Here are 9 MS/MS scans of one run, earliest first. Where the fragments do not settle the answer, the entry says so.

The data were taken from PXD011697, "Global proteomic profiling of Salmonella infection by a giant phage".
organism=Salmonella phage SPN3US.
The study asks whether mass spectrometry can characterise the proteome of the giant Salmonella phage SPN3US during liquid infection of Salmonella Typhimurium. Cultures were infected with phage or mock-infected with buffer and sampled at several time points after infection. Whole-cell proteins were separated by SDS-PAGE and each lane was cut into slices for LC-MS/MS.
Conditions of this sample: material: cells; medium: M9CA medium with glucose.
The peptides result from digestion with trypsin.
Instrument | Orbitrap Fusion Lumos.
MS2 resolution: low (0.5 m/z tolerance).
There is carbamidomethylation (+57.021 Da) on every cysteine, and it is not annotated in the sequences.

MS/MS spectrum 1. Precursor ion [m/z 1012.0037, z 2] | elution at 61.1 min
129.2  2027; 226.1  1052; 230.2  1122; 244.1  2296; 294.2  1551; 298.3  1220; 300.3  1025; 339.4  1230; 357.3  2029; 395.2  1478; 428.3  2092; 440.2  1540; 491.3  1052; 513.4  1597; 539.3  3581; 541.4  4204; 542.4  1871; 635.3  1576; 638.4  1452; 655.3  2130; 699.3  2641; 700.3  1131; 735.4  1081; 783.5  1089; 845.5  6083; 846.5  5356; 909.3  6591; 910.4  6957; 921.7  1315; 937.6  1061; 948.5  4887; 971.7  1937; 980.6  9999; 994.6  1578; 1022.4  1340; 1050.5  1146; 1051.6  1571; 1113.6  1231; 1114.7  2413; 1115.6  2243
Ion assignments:
ion	m/z
y1-H2O	129.2
b2-H2O	226.1
b2	244.1
y2	294.2
b3-H2O	339.4
b3	357.3
y3	395.2
b4	428.3
a5	513.4
b5	541.4
b5 iso1	542.4
b6-NH3	638.4
b6	655.3
y6	699.3
y6 iso1	700.3
b7	783.5
y8	909.3
y9	1022.4
b10	1114.7
Peptide candidates:
- KDLALNQAM[Oxidation]IPLGSCTM[Oxidation]K, 99%
Formula: C84H147N23O28S3
Calculated monoisotopic mass: 2021.9948 Da
Backbone bonds with an ion: 11 of 17

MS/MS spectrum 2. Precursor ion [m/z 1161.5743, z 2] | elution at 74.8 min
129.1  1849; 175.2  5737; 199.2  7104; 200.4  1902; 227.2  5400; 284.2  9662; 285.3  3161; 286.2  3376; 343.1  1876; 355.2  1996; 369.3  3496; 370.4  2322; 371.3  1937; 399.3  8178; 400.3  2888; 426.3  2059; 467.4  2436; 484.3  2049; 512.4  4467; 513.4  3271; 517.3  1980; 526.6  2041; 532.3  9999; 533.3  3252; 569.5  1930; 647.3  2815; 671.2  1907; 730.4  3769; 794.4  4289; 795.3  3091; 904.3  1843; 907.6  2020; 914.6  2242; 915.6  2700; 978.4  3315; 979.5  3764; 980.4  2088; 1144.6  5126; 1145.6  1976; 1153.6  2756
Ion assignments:
ion	m/z
y1	175.2
a2	199.2
b2	227.2
b3	284.2
a4	369.3
a5	484.3
b5	512.4
y5	532.3
y5 iso1	533.3
y6	647.3
y7	794.4
y8	907.6
y9	978.4
precursor-NH3(2+)	1153.6
Peptide candidates:
- IIGIDLGTTNSCVAIM[Oxidation]DGTQAR, 90%
Formula: C95H164N28O35S2
Calculated monoisotopic mass: 2321.1355 Da
Backbone bonds with an ion: 9 of 21

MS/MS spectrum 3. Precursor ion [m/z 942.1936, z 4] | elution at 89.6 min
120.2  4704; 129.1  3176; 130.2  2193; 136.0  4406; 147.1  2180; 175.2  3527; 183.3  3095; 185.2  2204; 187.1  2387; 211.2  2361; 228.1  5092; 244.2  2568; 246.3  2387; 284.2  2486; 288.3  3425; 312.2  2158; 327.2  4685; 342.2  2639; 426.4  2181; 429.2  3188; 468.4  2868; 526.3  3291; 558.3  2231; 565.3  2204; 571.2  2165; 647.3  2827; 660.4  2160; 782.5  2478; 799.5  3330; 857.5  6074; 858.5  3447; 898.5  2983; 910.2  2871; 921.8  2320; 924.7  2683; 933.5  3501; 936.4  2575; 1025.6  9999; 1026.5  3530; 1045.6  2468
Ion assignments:
ion	m/z
imm(F)	120.2
imm(Y)	136.0
y1	175.2
b2	187.1
b3	284.2
y2	312.2
y7(2+)	429.2
b5	526.3
y5	647.3
b8	782.5
y7	857.5
y7 iso1	858.5
b10-H2O	936.4
y9	1025.6
y9 iso1	1026.5
Peptide candidates:
- ADPLEQGAGDQGLMFGYATNETDVLM[Oxidation]PAPITYAHR, 60%
- ADPLEQGAGDQGLM[Oxidation]FGYATNETDVLMPAPITYAHR, 30%

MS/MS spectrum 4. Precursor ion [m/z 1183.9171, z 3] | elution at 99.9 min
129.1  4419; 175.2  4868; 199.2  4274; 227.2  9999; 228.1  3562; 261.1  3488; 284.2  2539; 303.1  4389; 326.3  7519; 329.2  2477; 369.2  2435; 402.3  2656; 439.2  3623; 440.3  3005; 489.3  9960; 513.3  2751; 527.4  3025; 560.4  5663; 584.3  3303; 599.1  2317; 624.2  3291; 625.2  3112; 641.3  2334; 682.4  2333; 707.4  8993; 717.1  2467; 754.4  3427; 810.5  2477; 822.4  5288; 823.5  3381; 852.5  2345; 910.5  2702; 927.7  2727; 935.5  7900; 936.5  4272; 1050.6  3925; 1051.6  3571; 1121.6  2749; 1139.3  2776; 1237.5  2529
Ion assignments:
ion	m/z
y1	175.2
a2	199.2
b2	227.2
y2	303.1
b3	326.3
y3	402.3
b4	439.2
y4	489.3
y5	560.4
b15(2+)	682.4
y6	707.4
y7	822.4
y7 iso1	823.5
b9	852.5
y8	935.5
y8 iso1	936.5
y9	1050.6
y10	1121.6
Peptide candidates:
- LIVLGGPAMNIGLGGGAASSM[Oxidation]ASGQSDADLDFASVQR, 85%
Formula: C149H245N43O53S2
Calculated monoisotopic mass: 3548.7239 Da
Backbone bonds with an ion: 15 of 36

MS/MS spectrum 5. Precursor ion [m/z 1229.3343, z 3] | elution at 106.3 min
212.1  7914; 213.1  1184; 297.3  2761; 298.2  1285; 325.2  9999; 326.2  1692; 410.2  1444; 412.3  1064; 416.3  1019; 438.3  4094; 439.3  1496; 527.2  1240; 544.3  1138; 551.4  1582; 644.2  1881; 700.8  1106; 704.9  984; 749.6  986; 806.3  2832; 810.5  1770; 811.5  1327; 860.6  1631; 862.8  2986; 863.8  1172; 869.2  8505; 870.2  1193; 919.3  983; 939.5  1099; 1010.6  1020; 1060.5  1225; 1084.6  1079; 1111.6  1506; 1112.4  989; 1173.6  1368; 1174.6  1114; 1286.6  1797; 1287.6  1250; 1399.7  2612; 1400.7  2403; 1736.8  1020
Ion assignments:
ion	m/z
y4	416.3
y5-NH3	527.2
y5	544.3
b12(2+)	644.2
b13(2+)	700.8
b15(2+)	806.3
y7 or b8	810.5
b16(2+)	862.8
y16(2+)	869.2
b17(2+)	919.3
y8	939.5
y9	1010.6
b10	1060.5
y10	1111.6
y10 iso1	1112.4
b11	1173.6
b11 iso1	1174.6
b12	1286.6
b12 iso1	1287.6
b13	1399.7
b13 iso1	1400.7
y16	1736.8
Peptide candidates:
- DISPQAPTHILIIPNILIPTVNDVTAEHEQALGR, 90%
Formula: C164H269N45O51
Calculated monoisotopic mass: 3684.9839 Da
Backbone bonds with an ion: 13 of 33

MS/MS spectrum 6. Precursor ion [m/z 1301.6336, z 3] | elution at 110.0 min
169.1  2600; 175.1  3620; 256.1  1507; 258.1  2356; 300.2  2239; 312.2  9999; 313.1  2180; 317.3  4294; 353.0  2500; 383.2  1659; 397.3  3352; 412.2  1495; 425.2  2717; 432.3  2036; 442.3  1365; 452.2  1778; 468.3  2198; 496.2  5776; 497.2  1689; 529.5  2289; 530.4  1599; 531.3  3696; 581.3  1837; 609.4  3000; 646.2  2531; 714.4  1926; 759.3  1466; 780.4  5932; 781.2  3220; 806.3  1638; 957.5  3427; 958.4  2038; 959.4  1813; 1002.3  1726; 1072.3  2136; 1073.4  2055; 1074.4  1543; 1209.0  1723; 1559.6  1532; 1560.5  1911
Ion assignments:
ion	m/z
y1	175.1
y3-NH3	300.2
y3	317.3
y4	432.3
y5	531.3
y6	646.2
y7	759.3
y14(2+)	780.4
b7-H2O	806.3
b17-H2O(2+)	957.5
y9	1002.3
y14	1559.6
Peptide candidates:
- EFGLTYLEGQQPWSVPVDIALPCATQNELDVDAAR, 60%

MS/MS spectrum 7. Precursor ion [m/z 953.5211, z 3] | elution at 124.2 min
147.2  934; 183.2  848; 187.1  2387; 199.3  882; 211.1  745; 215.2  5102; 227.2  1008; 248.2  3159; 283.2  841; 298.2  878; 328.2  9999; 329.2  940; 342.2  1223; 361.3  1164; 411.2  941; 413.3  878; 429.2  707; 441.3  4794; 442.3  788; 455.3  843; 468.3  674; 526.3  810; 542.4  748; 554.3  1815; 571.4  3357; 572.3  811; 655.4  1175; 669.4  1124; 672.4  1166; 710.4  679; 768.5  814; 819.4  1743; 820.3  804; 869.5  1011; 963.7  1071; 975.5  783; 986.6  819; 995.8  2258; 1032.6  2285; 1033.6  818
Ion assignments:
ion	m/z
y1	147.2
a2	187.1
b2	215.2
y2	248.2
b3	328.2
y3	361.3
b4	441.3
b4 iso1	442.3
b5	554.3
y5	571.4
y5 iso1	572.3
y6-NH3	655.4
b6	669.4
y6	672.4
b7	768.5
y7	819.4
y7 iso1	820.3
b8	869.5
y9	975.5
y19-H2O(2+)	986.6
y19(2+)	995.8
y10	1032.6
y10 iso1	1033.6
Peptide candidates:
- DVLLLDVTPLSLGIETM[Oxidation]GGVM[Oxidation]TPLITK, 99%
Formula: C127H220N28O41S2
Calculated monoisotopic mass: 2857.5432 Da
Backbone bonds with an ion: 15 of 26

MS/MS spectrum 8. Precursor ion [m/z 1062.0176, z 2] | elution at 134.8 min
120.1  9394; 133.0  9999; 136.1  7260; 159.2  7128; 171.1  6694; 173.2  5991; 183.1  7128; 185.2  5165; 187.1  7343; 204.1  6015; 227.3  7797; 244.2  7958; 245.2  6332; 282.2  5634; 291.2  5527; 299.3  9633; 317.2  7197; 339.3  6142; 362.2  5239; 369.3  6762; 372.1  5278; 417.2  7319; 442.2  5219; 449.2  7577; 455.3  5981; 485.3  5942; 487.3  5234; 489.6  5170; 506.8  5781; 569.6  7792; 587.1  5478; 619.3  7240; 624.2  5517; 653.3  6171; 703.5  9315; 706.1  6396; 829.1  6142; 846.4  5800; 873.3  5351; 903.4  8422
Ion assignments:
ion	m/z
y1	133.0
a2	159.2
b2	187.1
y2	204.1
b3-H2O	282.2
y3	291.2
y4	362.2
y5	449.2
y7	619.3
b9-H2O	846.4
b10-H2O	903.4
Peptide candidates:
- VSISTTM[Oxidation]GAGVAVDQAGLSASAN, 90%
Formula: C86H147N25O35S
Calculated monoisotopic mass: 2122.0212 Da
Backbone bonds with an ion: 7 of 22

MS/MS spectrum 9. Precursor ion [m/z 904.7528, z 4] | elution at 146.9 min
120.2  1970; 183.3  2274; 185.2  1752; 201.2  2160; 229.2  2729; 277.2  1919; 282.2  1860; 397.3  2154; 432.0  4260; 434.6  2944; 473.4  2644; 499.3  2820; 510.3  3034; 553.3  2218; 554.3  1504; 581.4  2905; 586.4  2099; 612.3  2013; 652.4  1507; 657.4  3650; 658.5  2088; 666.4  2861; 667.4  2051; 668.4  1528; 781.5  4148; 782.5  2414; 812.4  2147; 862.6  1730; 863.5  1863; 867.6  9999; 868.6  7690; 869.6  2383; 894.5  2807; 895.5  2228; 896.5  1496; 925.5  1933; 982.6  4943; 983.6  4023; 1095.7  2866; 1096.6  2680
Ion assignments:
ion	m/z
imm(F)	120.2
a2	201.2
b2	229.2
b4	397.3
y8(2+)	434.6
y4	473.4
b5	510.3
b6	581.4
y5	586.4
b7	652.4
y6	657.4
b8	781.5
b8 iso1	782.5
y8	867.6
b9	894.5
y9	982.6
y10	1095.7
Peptide candidates:
- IDPALAAEILTLPSANEIAELFEVIDPIAIAQVR, 90%
Formula: C165H271N39O51
Calculated monoisotopic mass: 3614.9811 Da
Backbone bonds with an ion: 13 of 33